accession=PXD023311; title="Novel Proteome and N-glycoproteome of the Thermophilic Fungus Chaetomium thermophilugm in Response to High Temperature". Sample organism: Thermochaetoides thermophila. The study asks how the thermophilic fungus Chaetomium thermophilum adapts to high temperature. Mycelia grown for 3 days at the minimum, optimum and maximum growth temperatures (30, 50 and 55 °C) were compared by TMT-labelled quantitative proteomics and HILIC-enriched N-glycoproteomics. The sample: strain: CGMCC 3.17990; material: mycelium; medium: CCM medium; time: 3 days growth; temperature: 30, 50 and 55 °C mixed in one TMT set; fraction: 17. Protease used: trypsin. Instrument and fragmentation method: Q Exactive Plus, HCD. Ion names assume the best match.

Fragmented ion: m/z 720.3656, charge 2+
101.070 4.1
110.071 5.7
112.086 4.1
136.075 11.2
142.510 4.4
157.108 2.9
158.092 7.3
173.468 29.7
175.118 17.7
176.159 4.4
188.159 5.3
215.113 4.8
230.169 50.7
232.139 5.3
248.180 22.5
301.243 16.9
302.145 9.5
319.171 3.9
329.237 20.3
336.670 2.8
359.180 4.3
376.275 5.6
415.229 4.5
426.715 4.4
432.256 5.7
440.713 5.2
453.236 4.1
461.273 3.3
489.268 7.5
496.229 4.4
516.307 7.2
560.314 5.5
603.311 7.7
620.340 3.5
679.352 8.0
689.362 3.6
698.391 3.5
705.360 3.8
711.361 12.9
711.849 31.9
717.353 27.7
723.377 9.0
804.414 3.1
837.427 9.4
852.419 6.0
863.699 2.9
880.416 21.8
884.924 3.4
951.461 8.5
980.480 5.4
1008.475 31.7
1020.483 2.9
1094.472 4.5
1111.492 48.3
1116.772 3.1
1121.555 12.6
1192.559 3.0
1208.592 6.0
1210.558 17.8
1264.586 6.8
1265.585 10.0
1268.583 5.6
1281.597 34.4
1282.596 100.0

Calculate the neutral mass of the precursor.
1438.717 Da. Working: subtract the proton mass 1.00728 from the m/z, then multiply by 2.

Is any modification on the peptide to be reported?
Yes. Modification entry: a TMT 6/10/11-plex tag on the N-terminus and carbamidomethylation on C2.

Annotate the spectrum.
101.07 -> immonium Q, 112.09 -> immonium R-NH3, 136.08 -> immonium Y, 157.11 -> y(1)-H2O, 158.09 -> y(1)-NH3, 175.12 -> y(1), 215.11 -> y(2)-NH3, 230.17 -> whole tag, 232.14 -> y(2), 301.24 -> a(1), 302.15 -> y(3)-NH3, 319.17 -> y(3), 329.24 -> b(1), 415.23 -> y(4)-NH3, 432.26 -> y(4), 461.27 -> a(2), 489.27 -> b(2), 560.31 -> y(5), 603.31 -> b(3), 689.36 -> a(4), 705.36 -> y(6)-H2O, 711.36 -> parent-H2O^2, 711.85 -> parent-NH3^2, 717.35 -> b(4), 723.38 -> y(6), 837.43 -> y(7), 852.42 -> a(5), 880.42 -> b(5), 951.46 -> y(8), 980.48 -> a(6), 1008.48 -> b(6), 1094.47 -> y(9)-NH3, 1111.49 -> y(9), 1121.56 -> b(7), 1208.59 -> b(8)

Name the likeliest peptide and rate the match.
{"(+229.16)-VC(+57.02)NNYQLSGR": 0.99}

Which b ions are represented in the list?
b1, b2, b3, b4, b5, b6, b7 and b8.